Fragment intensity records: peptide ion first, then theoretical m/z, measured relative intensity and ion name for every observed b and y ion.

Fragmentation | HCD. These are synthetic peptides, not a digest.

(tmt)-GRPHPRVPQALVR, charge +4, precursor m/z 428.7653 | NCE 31
[
175.1190:80 (y1)
222.1500:28 (b2 2+)
274.1874:12 (y2)
287.1917:4 (b1)
310.8576:25 (b6 3+)
339.2059:17 (b4 2+)
342.2136:19 (y6 2+)
343.8804:5 (b7 3+)
376.2314:5 (b8 3+)
387.2714:23 (y3)
418.9175:12 (b9 3+)
423.9228:5 (y11 3+)
442.5966:28 (b10 3+)
458.3085:43 (y4)
465.7828:4 (b6 2+)
480.2913:51 (b11 3+)
513.3141:89 (b12 3+)
518.3247:100 (y9 2+)
586.3671:17 (y5)
586.8542:6 (y10 2+)
635.3806:44 (y11 2+)
663.3912:11 (b10 2+)
683.4199:33 (y6)
719.9333:17 (b11 2+)
782.4883:6 (y7)
]

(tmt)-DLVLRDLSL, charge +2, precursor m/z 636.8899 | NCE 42
[
132.1019:11 (y1)
219.1339:28 (y2)
345.1971:60 (b1)
413.7710:18 (b5 2+)
458.2812:50 (b2)
471.2845:72 (b6 2+)
527.8265:8 (b7 2+)
557.3496:100 (b3)
571.3425:14 (b8 2+)
603.3461:8 (y5)
670.4337:28 (b4)
716.4301:7 (y6)
815.4985:18 (y7)
928.5826:31 (y8)
941.5618:1 (b6)
]

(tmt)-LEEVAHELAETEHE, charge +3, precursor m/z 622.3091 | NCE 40
[
148.0604:5 (y1)
285.1194:56 (y2)
343.2543:14 (b1)
414.1619:5 (y3)
454.7556:35 (b6 2+)
472.2969:25 (b2)
515.2096:6 (y4)
519.2769:68 (b7 2+)
575.8189:18 (b8 2+)
601.3395:83 (b3)
611.3375:12 (b9 2+)
644.2522:3 (y5)
675.8588:5 (b10 2+)
700.4079:67 (b4)
715.2893:6 (y6)
771.4450:100 (b5)
828.3734:5 (y7)
908.5039:3 (b6)
957.4160:2 (y8)
1037.5465:2 (b7)
]

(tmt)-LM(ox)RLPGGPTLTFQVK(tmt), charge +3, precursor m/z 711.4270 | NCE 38
[
302.2050:2 (y3 2+)
323.6990:13 (b3 2+)
343.2543:15 (b1)
375.7392:3 (y4 2+)
376.2757:100 (y1)
380.2411:3 (b4 2+)
475.3441:68 (y2)
485.7889:4 (b7 2+)
490.2897:2 (b2)
533.3289:1 (y7 2+)
534.3153:2 (b8 2+)
581.8553:1 (y8 2+)
584.8391:10 (b9 2+)
603.4027:43 (y3)
641.3812:7 (b10 2+)
687.4031:4 (y11 2+)
691.9050:9 (b11 2+)
743.9452:1 (y12 2+)
750.4711:36 (y4)
765.4392:3 (b12 2+)
821.9957:4 (y13 2+)
829.4685:4 (b13 2+)
851.5188:28 (y5)
856.5276:1 (b5)
879.0027:1 (b14 2+)
964.6029:7 (y6)
970.5706:2 (b7)
1065.6505:2 (y7)
1162.7034:2 (y8)
1219.7247:1 (y9)
1373.7991:3 (y11)
]